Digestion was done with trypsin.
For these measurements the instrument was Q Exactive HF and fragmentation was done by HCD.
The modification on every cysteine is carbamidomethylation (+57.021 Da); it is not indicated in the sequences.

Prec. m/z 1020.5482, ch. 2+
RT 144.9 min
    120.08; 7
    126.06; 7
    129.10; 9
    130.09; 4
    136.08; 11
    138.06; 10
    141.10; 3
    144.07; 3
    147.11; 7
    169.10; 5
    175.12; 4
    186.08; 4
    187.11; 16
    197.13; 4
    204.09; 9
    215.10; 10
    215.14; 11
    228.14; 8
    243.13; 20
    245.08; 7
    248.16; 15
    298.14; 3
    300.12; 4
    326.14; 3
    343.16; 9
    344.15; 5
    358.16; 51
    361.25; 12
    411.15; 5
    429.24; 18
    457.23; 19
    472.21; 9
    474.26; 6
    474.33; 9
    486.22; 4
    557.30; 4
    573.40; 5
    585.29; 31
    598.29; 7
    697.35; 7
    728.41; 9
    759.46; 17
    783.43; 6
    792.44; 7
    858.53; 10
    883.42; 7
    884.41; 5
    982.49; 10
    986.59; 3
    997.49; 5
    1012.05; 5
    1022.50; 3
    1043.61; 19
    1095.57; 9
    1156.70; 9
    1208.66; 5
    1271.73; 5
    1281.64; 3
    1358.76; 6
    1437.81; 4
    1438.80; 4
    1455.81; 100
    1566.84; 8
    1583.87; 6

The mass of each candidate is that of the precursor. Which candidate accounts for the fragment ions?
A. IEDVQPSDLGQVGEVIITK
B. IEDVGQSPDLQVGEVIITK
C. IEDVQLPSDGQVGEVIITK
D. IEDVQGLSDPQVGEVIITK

The answer is IEDVQPSDLGQVGEVIITK, option A.

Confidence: almost certain, 99%
Ions assigned: 129.10 -> y1-H2O, 130.09 -> y1-NH3, 147.11 -> y1, 187.11 -> internal-DV-CO, 215.10 -> internal-DV, 215.14 -> a2, 228.14 -> internal-VQ, 243.13 -> b2, 245.08 -> internal-ED, 248.16 -> y2, 300.12 -> internal-PSD, 326.14 -> internal-EDV-H2O, 343.16 -> internal-DVQ, 344.15 -> internal-EDV, 358.16 -> b3, 361.25 -> y3, 429.24 -> a4, 457.23 -> b4, 472.21 -> internal-EDVQ, 474.33 -> y4, 557.30 -> a5, 573.40 -> y5, 585.29 -> b5, 598.29 -> internal-PSDLGQ, 728.41 -> y14 2+, 759.46 -> y7, 783.43 -> y15-H2O 2+, 792.44 -> y15 2+, 858.53 -> y8, 884.41 -> b8, 986.59 -> y9, 997.49 -> b9, 1043.61 -> y10, 1156.70 -> y11, 1271.73 -> y12, 1281.64 -> b12, 1358.76 -> y13, 1437.81 -> y14-H2O, 1438.80 -> y14-H2O iso1, 1455.81 -> y14, 1566.84 -> y15-NH3, 1583.87 -> y15